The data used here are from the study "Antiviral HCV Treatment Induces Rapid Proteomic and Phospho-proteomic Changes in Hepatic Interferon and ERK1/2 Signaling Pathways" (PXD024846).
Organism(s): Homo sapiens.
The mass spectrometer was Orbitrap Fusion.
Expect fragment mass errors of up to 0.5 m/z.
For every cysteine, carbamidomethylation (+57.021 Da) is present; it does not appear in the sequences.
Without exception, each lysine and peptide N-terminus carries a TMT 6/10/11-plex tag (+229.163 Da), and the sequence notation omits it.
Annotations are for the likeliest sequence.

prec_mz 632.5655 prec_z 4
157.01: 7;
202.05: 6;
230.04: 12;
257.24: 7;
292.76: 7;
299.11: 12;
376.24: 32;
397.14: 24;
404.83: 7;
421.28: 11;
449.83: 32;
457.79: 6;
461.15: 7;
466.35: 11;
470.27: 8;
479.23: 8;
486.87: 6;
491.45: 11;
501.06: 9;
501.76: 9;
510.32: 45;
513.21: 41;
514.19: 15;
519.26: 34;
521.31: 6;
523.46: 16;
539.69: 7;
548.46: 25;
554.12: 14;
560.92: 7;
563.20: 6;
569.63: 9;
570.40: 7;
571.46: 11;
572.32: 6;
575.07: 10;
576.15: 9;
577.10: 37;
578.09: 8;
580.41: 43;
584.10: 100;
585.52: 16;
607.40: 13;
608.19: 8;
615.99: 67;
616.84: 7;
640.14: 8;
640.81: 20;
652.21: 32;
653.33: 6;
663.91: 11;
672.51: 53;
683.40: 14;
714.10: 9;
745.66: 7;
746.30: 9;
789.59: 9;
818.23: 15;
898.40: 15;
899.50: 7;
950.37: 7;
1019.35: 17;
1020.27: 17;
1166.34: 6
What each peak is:
y1	376.24
y2	513.21
y2++	257.24
y3++	292.76
y4	683.40
y6++	421.28
y7	898.40
y7++	449.83
y8++	523.46
y9++	580.41
y10++	615.99
y11++	672.51
y12++	746.30
y13++	789.59
b1	397.14
b4	652.21
b7	950.37
b8++	519.26
b3-H2O	577.10
b6-H2O	818.23
b8-H2O	1019.35
b9-H2O	1166.34
b10-H2O++	640.14
y2 M+1	514.19
b3-H2O M+1	578.09
b4 M+1	653.33
y7 M+1	899.50
Interpretation: S[Phospho]PTGPSNSFLANM[Oxidation]GGTVAHK (prob. 98%)
PTMs: phosphorylation on S1 and oxidation on M13
Elemental formula: C100[13C]8H174N27[15N]2O36PS
Monoisotopic mass: 2526.2344 Da
Cleavages seen: 14 of 19
Source protein: Splicing factor 45 (RBM17, Q96I25)
Location: 222-241